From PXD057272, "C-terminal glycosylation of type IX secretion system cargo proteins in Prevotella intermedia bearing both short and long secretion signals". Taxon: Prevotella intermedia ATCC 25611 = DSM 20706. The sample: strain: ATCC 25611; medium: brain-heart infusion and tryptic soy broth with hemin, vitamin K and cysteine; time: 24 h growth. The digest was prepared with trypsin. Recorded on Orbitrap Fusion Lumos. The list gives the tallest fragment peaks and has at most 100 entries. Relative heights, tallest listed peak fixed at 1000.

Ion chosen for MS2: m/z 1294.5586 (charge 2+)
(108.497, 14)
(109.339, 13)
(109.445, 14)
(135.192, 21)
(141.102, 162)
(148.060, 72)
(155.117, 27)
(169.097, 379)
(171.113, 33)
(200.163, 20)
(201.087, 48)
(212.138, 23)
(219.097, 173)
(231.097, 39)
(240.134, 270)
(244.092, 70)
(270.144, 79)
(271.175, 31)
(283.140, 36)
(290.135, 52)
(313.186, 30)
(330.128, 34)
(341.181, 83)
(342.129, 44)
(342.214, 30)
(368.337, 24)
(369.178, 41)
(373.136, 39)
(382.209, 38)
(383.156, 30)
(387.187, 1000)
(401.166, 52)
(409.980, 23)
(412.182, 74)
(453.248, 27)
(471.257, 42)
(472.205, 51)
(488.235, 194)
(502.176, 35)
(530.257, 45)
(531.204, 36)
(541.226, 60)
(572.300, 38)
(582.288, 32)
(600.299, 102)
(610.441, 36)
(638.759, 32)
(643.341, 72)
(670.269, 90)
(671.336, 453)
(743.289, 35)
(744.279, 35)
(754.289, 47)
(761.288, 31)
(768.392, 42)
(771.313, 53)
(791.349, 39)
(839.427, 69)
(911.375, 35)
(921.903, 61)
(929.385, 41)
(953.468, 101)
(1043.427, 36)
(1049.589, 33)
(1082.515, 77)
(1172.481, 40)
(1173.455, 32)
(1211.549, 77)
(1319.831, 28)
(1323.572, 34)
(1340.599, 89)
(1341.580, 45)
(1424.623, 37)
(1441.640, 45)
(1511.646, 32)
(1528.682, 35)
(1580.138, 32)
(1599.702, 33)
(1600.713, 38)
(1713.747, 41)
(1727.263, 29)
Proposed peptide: KAAAEEAPANEEETSANEEETPAAE
Assignment confidence: 0.99
Mods: none
Monoisotopic mass: 2587.1045 Da
Mass error: -0.7 ppm
Cleavages seen: 21 of 24
Protein: Small ribosomal subunit protein uS2 (rpsB, A0A2D3L7X2)
Taxon: Prevotella intermedia
Peak identities: 148.060: y1; 219.097: y2; 290.135: y3; 387.187: y4; 488.235: y5; 271.175: b3; 342.214: b4; 471.257: b5; 600.299: b6; 671.336: b7; 768.392: b8; 839.427: b9; 953.468: b10; 1082.515: b11; 1211.549: b12; 1340.599: b13; 1441.640: b14; 1528.682: b15; 1599.702: b16; 1713.747: b17; 921.903: b18 2+; 201.087: y2-H2O; 369.178: y4-H2O; 1043.427: y10-NH3; 453.248: b5-H2O; 582.288: b6-H2O; 1323.572: b13-NH3; 1424.623: b14-NH3; 1511.646: b15-NH3; 791.349: b16-H2O 2+; 572.300: a6; 643.341: a7; 141.102: int AP-CO; 169.097: int AP; 231.097: int ET; 240.134: int APA; 244.092: int NE; 270.144: int TPA; 283.140: int PAN; 330.128: int AEE; 341.181: int TPAA; 373.136: int NEE; 401.166: int AAEE; 412.182: int PANE; 502.176: int NEEE; 541.226: int PANEE; 670.269: int PANEEE; 1600.713: b16 13C